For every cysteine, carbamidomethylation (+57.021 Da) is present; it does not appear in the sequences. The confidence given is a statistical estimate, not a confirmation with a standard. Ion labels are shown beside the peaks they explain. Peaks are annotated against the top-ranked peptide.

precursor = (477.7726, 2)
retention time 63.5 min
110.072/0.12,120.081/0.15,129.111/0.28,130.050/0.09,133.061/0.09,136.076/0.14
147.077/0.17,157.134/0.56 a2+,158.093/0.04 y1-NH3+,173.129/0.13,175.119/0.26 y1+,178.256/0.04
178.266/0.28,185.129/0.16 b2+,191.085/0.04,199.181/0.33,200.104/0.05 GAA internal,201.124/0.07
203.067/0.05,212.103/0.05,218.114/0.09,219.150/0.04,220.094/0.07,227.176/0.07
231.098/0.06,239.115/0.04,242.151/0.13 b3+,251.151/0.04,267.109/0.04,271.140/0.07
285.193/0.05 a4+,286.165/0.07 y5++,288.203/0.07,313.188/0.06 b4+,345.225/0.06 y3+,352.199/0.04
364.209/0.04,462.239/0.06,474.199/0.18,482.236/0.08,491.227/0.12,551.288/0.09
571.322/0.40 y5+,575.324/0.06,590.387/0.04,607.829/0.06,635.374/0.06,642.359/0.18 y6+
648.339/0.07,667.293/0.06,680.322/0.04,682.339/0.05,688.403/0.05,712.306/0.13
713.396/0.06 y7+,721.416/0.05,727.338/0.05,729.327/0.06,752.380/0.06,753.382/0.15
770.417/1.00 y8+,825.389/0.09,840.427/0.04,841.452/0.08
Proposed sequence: AIGAAPEIGR (0.99)
Modifications: none
Molecular formula: C41H71N13O13
Theoretical neutral mass: 953.5294 Da
Mass error: +1.3 ppm
Explained intensity: 41%
Bond coverage: 6 of 9
Organism: Rhizobium etli

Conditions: Biological source: Rhizobium etli CFN 42. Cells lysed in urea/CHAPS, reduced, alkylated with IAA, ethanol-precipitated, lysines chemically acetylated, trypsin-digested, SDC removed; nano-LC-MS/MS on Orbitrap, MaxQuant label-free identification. Recorded for this sample: strain: CFN42; material: free-living cells; setting: free-living culture; time: 6 h growth; medium: minimal medium with ammonium chloride and succinate. The digest was prepared with trypsin. Instrument: LTQ; fragmentation: HCD.